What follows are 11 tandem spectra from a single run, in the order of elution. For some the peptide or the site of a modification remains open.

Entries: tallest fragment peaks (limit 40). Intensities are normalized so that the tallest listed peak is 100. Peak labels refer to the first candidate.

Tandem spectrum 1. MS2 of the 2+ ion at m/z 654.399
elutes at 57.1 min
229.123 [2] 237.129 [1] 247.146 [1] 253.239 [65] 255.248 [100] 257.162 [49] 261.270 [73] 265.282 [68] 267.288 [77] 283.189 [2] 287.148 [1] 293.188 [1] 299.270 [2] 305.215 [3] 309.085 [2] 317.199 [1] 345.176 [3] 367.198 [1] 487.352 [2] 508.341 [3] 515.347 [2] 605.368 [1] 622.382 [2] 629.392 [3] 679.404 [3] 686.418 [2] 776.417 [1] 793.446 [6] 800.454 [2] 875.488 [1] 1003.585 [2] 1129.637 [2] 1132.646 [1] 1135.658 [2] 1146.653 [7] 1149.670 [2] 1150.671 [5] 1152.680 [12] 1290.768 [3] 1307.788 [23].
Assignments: 1307.788 p, 793.446 y5, 508.341 y2, 679.404 y4, 305.215 cleaved tag, 629.392 b3, 487.352 a2, 515.347 b2, 800.454 b5, 686.418 b4, 622.382 y3, 776.417 y5-NH3
Best hit: [TMTpro]-PINGNGK[TMTpro]
Certainty: 0.55
Next best: something else (0.45)

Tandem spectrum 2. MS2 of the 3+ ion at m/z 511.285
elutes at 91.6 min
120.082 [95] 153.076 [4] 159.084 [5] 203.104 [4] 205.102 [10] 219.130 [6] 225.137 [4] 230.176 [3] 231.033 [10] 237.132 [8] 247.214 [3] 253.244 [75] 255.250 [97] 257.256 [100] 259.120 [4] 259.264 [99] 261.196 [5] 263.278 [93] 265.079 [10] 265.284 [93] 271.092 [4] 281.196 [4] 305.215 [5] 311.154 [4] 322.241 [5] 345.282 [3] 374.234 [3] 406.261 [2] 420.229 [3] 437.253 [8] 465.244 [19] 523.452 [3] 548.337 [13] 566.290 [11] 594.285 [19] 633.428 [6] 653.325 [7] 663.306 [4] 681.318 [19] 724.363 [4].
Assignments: 120.082 imm F, 594.285 b2, 465.244 b1, 681.318 b3, 566.290 a2, 437.253 a1, 653.325 a3, 633.428 y3, 305.215 cleaved tag, 663.306 b3-H2O
Best hit: [TMTpro]-C[Carbamidomethyl]ESAFLS[Dehydrated]K[TMTpro]
Certainty: 0.25
Next best: something else (0.75)

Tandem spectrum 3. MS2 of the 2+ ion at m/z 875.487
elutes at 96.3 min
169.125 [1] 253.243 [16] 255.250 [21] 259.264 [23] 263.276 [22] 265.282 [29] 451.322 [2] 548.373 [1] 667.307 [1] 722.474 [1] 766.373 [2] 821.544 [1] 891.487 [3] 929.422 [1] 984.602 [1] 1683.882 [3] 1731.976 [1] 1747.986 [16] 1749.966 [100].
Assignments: 1749.966 p, 766.373 b4, 451.322 y1, 722.474 y4, 929.422 b5, 667.307 b3, 984.602 y6, 821.544 y5
Best hit: [TMTpro]-C[Carbamidomethyl]SDVYVGTLK[TMTpro]
Certainty: 0.90
Chemical formula: C65[13C]14H130N14[15N]4O23S | Calculated mass: 1748.9628 Da | Backbone bonds with an ion: 5 of 9 | Source protein: Zinc transporter (Slc30a7, G3ID61)

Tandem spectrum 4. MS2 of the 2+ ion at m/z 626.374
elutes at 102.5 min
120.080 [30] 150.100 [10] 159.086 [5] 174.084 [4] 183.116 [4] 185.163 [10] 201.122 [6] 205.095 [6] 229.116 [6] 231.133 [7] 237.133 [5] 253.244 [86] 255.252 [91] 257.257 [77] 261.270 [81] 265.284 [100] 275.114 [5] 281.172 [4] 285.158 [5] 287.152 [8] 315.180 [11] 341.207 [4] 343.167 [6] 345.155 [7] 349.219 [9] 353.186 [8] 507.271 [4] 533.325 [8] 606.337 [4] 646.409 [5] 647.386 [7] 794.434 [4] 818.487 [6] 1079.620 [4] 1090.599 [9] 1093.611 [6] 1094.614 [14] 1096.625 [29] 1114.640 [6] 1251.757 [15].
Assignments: 120.080 imm F, 533.325 b2, 818.487 y8, 646.409 b3, 606.337 y6, 507.271 y5
Best hit: [TMTpro]-EVLVAGFGR
Certainty: 0.55
Next best: something else (0.45)

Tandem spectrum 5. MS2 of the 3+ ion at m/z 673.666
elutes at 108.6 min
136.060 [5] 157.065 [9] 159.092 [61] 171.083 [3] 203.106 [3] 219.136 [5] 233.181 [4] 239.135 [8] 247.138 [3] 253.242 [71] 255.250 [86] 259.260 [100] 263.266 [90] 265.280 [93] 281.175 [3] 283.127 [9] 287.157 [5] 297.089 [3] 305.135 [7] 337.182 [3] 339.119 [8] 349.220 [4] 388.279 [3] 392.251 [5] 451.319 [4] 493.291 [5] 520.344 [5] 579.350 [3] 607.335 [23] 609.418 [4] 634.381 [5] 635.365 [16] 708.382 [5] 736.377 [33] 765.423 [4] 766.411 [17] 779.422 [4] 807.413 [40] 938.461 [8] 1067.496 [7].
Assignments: 159.092 imm W, 807.413 b5, 736.377 b4, 607.335 b3, 766.411 y4, 635.365 y3, 938.461 b6, 1067.496 b7, 493.291 b2, 520.344 y2-H2O, 708.382 a4, 451.319 y1, 779.422 a5
Best hit: [TMTpro]-STNEAMEWMN[Ammonia-loss]SK[TMTpro]
Certainty: 0.70
Next best: something else (0.30)

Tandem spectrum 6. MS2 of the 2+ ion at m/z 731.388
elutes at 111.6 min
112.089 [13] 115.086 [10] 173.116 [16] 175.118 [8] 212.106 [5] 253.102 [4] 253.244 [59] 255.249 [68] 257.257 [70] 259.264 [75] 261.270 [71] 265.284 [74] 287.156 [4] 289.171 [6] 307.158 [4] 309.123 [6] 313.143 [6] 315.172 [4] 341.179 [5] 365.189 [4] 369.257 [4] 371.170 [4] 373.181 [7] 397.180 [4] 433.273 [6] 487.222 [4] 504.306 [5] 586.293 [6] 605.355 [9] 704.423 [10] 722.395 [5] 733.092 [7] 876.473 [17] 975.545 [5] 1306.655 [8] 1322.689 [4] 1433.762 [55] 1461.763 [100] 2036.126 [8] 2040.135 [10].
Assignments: 1461.763 p, 876.473 b6, 704.423 b4, 605.355 b3, 175.118 y1, 373.181 y3, 586.293 y5, 433.273 b1, 504.306 b2, 975.545 b7, 487.222 y4
Best hit: [TMTpro]-QATVGDVNT[Dehydrated]DR
Certainty: 0.25
Next best: [TMTpro]-QATVGDVNTD[Dehydrated]R (0.15); something else (0.60)
The site of the modification is ambiguous.

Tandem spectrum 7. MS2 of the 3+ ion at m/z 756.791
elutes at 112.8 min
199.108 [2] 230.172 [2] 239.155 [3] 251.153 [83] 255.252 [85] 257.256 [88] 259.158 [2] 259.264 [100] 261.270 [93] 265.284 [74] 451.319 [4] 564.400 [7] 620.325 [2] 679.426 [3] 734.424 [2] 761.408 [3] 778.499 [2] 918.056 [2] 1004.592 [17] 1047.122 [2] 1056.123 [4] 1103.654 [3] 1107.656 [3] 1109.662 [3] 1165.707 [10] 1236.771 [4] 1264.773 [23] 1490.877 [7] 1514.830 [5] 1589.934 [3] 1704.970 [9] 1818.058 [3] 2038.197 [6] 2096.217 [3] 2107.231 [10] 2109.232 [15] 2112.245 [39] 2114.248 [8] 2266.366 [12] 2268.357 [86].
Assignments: 2268.357 p, 1264.773 b6, 1004.592 y6, 1165.707 b5, 1704.970 b10, 564.400 y2, 1490.877 b8, 1236.771 a6, 451.319 y1, 1589.934 b9, 1103.654 y7, 1818.058 b11, 679.426 y3, 620.325 b3, 918.056 y11++, 778.499 y4
Best hit: [TMTpro]-EGEIK[TMTpro]VPEVDIK[TMTpro]
Certainty: 0.90
Chemical formula: C84[13C]21H177N17[15N]6O30 | Calculated mass: 2267.3558 Da | Backbone bonds with an ion: 8 of 11 | Source protein: Neuroblast differentiation-associated protein AHNAK isoform X20 (Ahnak, A0A9J7GVT0)

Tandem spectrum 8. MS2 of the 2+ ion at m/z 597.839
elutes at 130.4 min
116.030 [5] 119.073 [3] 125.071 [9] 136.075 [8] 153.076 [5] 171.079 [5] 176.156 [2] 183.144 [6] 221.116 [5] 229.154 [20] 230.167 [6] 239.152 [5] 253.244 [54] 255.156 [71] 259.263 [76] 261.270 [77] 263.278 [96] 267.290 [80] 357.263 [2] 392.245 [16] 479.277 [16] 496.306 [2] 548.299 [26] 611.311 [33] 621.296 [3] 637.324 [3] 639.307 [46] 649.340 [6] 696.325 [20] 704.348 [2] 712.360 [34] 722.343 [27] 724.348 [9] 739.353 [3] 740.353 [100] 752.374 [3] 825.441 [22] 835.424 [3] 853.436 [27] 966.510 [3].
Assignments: 740.353 b4, 639.307 b3, 712.360 a4, 611.311 a3, 722.343 b4-H2O, 853.436 b5, 825.441 a5, 229.154 y2, 479.277 b2, 392.245 b1, 835.424 b5-H2O, 621.296 b3-H2O
Best hit: [TMTpro]-SSC[Carbamidomethyl]TIIPL
Certainty: 0.99
Chemical formula: C46[13C]7H92N10[15N]2O16S | Calculated mass: 1193.6651 Da | Backbone bonds with an ion: 6 of 7

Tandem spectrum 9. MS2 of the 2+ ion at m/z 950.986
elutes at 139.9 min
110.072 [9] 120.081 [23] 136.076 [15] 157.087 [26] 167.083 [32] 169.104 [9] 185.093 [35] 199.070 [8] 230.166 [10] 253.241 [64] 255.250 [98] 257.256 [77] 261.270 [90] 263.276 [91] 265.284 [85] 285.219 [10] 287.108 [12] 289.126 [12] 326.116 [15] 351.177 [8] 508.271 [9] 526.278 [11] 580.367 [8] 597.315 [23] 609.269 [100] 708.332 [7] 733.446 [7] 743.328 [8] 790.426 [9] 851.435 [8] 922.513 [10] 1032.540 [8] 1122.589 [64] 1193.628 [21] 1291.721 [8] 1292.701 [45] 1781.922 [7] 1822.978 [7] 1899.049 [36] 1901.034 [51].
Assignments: 609.269 y5, 1122.589 b9, 1292.701 b11, 120.081 imm F, 1193.628 b10, 326.116 y2, 922.513 b7, 708.332 y6
Best hit: [TMTpro]-VLSGSSSEAAVPSVC[Carbamidomethyl]F
Certainty: 0.90
Chemical formula: C76[13C]7H134N18[15N]2O28S | Calculated mass: 1899.9573 Da | Backbone bonds with an ion: 5 of 15 | Source protein: Plectin (LOC113834516, A0A8C2MMF7)

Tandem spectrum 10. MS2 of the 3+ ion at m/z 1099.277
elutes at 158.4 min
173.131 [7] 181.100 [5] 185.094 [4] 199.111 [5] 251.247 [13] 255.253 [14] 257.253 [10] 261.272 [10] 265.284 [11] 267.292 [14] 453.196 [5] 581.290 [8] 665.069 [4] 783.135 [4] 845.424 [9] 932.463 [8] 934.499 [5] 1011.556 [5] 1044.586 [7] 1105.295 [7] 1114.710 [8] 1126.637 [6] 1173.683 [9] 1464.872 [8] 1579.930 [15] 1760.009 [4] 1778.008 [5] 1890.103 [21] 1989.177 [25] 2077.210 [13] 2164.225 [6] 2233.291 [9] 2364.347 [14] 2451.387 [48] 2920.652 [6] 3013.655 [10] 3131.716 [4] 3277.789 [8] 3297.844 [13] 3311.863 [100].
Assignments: 2451.387 b18, 1579.930 b9, 2364.347 b17, 2077.210 b14, 845.424 y8, 1173.683 b17-H2O++, 2233.291 b16-H2O, 932.463 y9, 1114.710 b4, 2164.225 b15, 1778.008 b11, 3131.716 b25-NH3, 1760.009 b11-H2O
Best hit: [TMTpro]-K[TMTpro]YTLPPGVDPTLVSSSLSPEGTLTVE
Certainty: 0.90
Chemical formula: C136[13C]14H245N29[15N]4O48 | Calculated mass: 3294.8096 Da | Backbone bonds with an ion: 7 of 25

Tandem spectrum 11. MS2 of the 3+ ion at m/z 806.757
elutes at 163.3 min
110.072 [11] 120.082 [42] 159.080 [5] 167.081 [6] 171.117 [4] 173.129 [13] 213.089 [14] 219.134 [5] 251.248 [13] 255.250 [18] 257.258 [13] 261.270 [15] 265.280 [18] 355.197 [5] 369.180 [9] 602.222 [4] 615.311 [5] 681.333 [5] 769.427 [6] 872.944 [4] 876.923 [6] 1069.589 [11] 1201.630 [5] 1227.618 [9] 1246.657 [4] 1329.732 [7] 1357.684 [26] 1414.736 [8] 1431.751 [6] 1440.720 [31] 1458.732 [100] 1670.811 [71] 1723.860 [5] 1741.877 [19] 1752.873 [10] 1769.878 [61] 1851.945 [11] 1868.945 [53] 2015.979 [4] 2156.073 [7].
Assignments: 1458.732 b11, 1670.811 b13, 1769.878 b14, 1868.945 b15, 120.082 imm F, 1440.720 b11-H2O, 1357.684 b10, 1741.877 a14, 110.072 imm H, 1069.589 b8, 2156.073 b18-H2O, 876.923 b14-NH3++, 615.311 b9++
Best hit: [TMTpro]-GIHSAIDAC[Carbamidomethyl]QTPDVVFASIL
Certainty: 0.75
Next best: something else (0.25)

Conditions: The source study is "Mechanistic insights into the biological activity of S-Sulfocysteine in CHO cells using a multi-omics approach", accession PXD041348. The sample under study is from Cricetulus griseus. Proteins were proteolysed with trypsin. The instrument was timsTOF Pro.